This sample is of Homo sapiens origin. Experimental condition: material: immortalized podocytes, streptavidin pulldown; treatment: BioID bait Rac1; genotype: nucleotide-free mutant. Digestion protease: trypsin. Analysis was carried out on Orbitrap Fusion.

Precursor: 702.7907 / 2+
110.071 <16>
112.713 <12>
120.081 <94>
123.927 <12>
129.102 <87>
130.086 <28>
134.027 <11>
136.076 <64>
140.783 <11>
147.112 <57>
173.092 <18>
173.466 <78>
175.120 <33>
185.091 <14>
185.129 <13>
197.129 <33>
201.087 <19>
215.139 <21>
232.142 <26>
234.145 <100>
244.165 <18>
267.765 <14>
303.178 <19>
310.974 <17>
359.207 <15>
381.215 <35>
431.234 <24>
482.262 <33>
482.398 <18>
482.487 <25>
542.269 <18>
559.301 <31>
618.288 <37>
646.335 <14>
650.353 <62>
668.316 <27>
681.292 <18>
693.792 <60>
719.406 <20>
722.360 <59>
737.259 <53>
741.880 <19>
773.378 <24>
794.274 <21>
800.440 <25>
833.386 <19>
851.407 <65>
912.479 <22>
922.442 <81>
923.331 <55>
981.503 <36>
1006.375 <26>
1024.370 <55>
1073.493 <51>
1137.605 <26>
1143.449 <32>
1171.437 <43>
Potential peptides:
  [+27.9949]-FRC[+58.0055]EDGETFSK (65%)
Matched peaks:
120.081 immonium F
129.102 y1-H2O
130.086 y1-NH3
147.112 y1
234.145 y2
381.215 y3
482.262 y4
668.316 y6
693.792 parent-H2O^2
737.259 b5
794.274 b6
923.331 b7
1006.375 b8-H2O
1024.370 b8
1143.449 a9
1171.437 b9